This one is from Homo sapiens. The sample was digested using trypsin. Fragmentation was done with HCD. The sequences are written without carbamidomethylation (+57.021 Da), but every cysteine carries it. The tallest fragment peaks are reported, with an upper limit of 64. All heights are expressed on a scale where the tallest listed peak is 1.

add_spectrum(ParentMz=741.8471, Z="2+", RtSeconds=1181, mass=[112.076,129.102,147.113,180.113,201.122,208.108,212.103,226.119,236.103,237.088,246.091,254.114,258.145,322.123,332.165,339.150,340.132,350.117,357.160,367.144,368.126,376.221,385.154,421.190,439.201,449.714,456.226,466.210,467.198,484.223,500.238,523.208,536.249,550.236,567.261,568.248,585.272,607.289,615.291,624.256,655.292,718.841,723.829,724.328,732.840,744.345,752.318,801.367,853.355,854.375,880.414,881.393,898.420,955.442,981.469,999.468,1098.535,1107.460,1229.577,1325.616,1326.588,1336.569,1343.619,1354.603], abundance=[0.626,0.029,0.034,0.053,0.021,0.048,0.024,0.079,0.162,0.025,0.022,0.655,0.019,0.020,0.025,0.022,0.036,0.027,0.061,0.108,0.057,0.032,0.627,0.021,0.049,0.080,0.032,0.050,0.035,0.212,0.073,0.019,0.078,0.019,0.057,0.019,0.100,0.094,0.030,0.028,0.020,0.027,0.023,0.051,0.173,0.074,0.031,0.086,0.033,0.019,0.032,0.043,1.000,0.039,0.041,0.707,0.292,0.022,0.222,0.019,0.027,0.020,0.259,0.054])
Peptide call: [+42.0106]-PNMVTPGHACTQK [0.99]
Formula: C61H99N19O20S2 | Calculated monoisotopic mass: 1481.6755 Da | Precursor mass error: +2.8 ppm | Share of listed intensity explained: 90% | Source protein: Fructose-bisphosphate aldolase A (ALDOA, P04075) | Organism: Homo sapiens | Measured neutral mass: 1481.680 Da | Stretches of unproven order: T11-Q12
Assignments: 147.113: y1, 376.221: y3, 536.249: y4, 607.289: y5, 744.345: y6, 801.367: y7, 898.420: y8, 449.714: y8++, 999.468: y9, 500.238: y9++, 1098.535: y10, 1229.577: y11, 615.291: y11++, 1343.619: y12, 254.114: b2, 385.154: b3, 484.223: b4, 585.272: b5, 1336.569: b12, 129.102: y1-H2O, 258.145: y2-NH3, 880.414: y8-H2O, 881.393: y8-NH3, 1325.616: y12-H2O, 1326.588: y12-NH3, 236.103: b2-H2O, 237.088: b2-NH3, 367.144: b3-H2O, 368.126: b3-NH3, 466.210: b4-H2O, 467.198: b4-NH3, 567.261: b5-H2O, 568.248: b5-NH3, 112.076: a1, 226.119: a2, 357.160: a3, 456.226: a4, 732.840: parent-H2O++, 201.122: VT internal, 246.091: NM internal, 332.165: MVT internal, 523.208: PGHAC internal, 624.256: PGHACT internal